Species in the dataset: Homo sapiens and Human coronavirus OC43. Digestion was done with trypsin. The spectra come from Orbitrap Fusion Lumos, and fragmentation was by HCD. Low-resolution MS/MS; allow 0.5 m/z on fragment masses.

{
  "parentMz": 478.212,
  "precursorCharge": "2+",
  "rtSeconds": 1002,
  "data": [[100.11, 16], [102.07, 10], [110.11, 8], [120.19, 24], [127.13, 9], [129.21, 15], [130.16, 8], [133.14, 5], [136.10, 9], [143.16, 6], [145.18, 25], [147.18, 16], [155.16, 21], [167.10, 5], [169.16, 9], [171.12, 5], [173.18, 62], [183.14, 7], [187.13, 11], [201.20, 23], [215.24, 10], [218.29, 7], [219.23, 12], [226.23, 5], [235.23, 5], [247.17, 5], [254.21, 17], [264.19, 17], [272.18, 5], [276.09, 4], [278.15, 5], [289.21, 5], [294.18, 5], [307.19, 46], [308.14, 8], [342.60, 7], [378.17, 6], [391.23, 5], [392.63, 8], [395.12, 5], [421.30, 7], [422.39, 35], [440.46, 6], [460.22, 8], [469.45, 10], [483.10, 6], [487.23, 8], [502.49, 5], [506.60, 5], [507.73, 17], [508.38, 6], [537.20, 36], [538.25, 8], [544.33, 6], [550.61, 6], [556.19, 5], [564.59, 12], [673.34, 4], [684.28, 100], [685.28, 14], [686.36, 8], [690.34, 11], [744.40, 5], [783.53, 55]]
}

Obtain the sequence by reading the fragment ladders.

Precursor record: m/z 478.212 | charge 2+ | neutral mass 954.409 Da.

The y series is read from the C-terminus and starts from water plus a proton (19.018):
y1 147.18: +128.16 = K/Q
y2 307.19: +160.01 = C(+57.02)
y3 422.39: +115.20 = D
y4 537.20: +114.81 = D
y5 684.28: +147.08 = F
y6 783.53: +99.25 = V
Interval from the last y ion to the full peptide (MH+): 171.89 = perhaps A + T, or D + G (order unknown)

b ions read from the N-terminal end; the starting point is a proton (1.007):
b2 173.18: +172.17 = perhaps A + T, or D + G (order unknown)
b3 272.18: +99.00 = V

Sequence with mass gaps: (172.17 Da)VFDDC[Carbamidomethyl](K/Q).

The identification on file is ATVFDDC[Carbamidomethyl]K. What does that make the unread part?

172.17 Da is AT, whose residues add up to 172.085.
Whole peptide: calculated 954.412 Da, measured 954.409.

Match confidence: 0.99
Fragment matches:
684.28,y5
173.18,b2
783.53,y6
307.19,y2
537.20,y4
422.39,y3
145.18,a2
120.19,immonium F
155.16,b2-H2O
254.21,b3-H2O
147.18,y1
129.21,y1-H2O
685.28,y5 13C
469.45,precursor-H2O²⁺
538.25,y4 13C
272.18,b3
289.21,y2-H2O